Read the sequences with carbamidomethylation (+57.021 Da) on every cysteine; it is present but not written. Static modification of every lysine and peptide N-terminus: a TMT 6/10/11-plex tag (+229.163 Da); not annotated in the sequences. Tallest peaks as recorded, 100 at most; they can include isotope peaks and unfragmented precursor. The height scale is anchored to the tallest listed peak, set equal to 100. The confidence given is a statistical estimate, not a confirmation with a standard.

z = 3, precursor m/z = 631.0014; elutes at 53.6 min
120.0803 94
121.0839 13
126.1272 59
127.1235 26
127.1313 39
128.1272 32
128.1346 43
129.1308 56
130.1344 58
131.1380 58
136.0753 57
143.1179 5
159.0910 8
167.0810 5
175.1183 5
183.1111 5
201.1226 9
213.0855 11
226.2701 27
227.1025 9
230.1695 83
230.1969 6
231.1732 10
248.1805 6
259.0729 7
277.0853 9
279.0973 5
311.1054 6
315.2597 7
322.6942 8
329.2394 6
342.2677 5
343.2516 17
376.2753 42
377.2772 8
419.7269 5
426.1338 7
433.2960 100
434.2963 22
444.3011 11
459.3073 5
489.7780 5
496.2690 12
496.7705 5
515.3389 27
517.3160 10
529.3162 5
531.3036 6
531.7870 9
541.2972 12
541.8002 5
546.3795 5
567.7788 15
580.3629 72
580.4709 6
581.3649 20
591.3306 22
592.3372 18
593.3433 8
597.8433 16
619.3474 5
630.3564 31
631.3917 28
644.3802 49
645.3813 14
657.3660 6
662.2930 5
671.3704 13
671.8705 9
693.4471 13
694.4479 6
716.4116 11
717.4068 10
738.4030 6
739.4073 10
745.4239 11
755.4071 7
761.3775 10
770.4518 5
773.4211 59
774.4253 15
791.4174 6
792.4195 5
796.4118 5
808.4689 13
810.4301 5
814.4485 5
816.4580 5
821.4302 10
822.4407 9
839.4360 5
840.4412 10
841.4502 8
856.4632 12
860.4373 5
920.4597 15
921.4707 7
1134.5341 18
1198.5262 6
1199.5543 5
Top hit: ITAEEM(ox)YDIFGK
Certainty: 99%
Modifications: oxidation on M6
Molecular formula: C80[13C]8H137N15[15N]2O26S
Calculated monoisotopic mass: 1889.9850 Da
Cleavages seen: 11 of 11
Protein match: Splicing factor 3B subunit 6 (SF3B6, Q9Y3B4)
Position in protein: 30-41
Residues the ladder does not order: none
Annotation: imm F (120.0803); imm F isotope (121.0839); tag reporter (126.1272); tag reporter (127.1235); tag reporter (127.1313); tag reporter (128.1272); tag reporter (128.1346); tag reporter (129.1308); tag reporter (130.1344); tag reporter (131.1380); imm Y (136.0753); intact tag (230.1695); intact tag isotope (231.1732); internal EM(ox)-H2O (259.0729); internal EM(ox) (277.0853); internal YD (279.0973); internal M(ox)Y (311.1054); a(1) (315.2597); b(1) (343.2516); y(1) (376.2753); y(1) isotope (377.2772); internal M(ox)YD (426.1338); y(2) (433.2960); y(2) isotope (434.2963); b(2) (444.3011); b(3) (515.3389); y(3) (580.3629); y(3) isotope (581.3649); b(4) (644.3802); b(4) isotope (645.3813); y(4) (693.4471); y(4) isotope (694.4479); a(5) (745.4239); b(5)-H2O (755.4071); b(5) (773.4211); b(5) isotope (774.4253); y(5) (808.4689); b(6)-CH4SO (856.4632); b(6) (920.4597); b(6) isotope (921.4707)

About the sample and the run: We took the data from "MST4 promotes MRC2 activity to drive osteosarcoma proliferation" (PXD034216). The sample was obtained from Homo sapiens. Recorded for this sample: strain: SaOS-2; material: osteosarcoma cells; tmt mix: MST4 overexpression and empty vector control, three replicates each. Protein digestion was performed with trypsin. Precursors were fragmented using HCD; instrument: Orbitrap Fusion.